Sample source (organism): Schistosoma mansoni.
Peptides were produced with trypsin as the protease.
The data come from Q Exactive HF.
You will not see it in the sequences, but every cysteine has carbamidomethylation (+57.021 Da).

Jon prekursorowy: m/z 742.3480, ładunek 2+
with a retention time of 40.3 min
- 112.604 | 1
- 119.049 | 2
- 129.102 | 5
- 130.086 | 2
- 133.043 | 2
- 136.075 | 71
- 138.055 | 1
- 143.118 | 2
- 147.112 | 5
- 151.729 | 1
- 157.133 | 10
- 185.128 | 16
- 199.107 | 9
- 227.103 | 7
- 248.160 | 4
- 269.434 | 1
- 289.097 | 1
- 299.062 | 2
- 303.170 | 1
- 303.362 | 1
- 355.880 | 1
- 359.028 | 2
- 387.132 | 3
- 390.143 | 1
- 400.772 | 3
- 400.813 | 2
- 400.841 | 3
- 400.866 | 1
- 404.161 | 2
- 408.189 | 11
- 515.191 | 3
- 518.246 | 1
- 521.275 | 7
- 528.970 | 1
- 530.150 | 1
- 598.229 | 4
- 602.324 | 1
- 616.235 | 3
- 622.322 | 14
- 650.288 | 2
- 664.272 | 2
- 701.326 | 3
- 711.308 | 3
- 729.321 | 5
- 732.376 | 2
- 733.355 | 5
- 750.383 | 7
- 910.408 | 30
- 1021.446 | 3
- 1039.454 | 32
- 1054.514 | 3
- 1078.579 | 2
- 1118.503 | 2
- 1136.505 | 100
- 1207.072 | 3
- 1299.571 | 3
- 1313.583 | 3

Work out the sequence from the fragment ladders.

The precursor m/z of 742.3480 at charge 2+ translates to a neutral mass of 1482.681 Da.

Start at 19.018 (water plus a proton) and follow the y series from the C-terminus:
y1 147.112: +128.094 = K
y2 248.160: +101.048 = T
y3 408.189: +160.029 = C(+57.02)
y4 521.275: +113.086 = L/I
y5 622.322: +101.047 = T
y6 750.383: +128.061 = Q
y7 910.408: +160.025 = C(+57.02)
y8 1039.454: +129.046 = E
y9 1136.505: +97.051 = P
y10 1299.571: +163.066 = Y
Gap between the last y ion and the whole peptide (MH+): 184.12 = a gap that could be A + L/I

Reading, N- to C-terminus: [184.12 Da]YPECQTLCTK (unresolved stretches are given as masses). L is written for L/I.

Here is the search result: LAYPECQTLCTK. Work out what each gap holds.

184.12 Da is LA, whose residues add up to 184.121.
Peptide mass: 1482.685 Da (calculated).

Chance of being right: 99%
Fragment matches: y9 at 1136.51 | imm. Y at 136.08 | y8 at 1039.45 | y7 at 910.41 | b2 at 185.13 | y5 at 622.32 | y3 at 408.19 | a2 at 157.13 | int. PE-CO at 199.11 | int. PE at 227.10 | y4 at 521.28 | y6 at 750.38 | int. PECQTL at 729.32 | y1 at 147.11 | y1-H2O at 129.10 | y2 at 248.16 | y10 at 1299.57 | int. PECQ at 515.19 | y8-H2O at 1021.45 | int. PECQT at 616.24 | int. PEC at 387.13 | y9-H2O at 1118.50 | y10(2+) at 650.29 | y6-H2O at 732.38 | y1-NH3 at 130.09 | imm. C(cam) at 133.04 | int. CQT at 390.14 | int. CQ at 289.10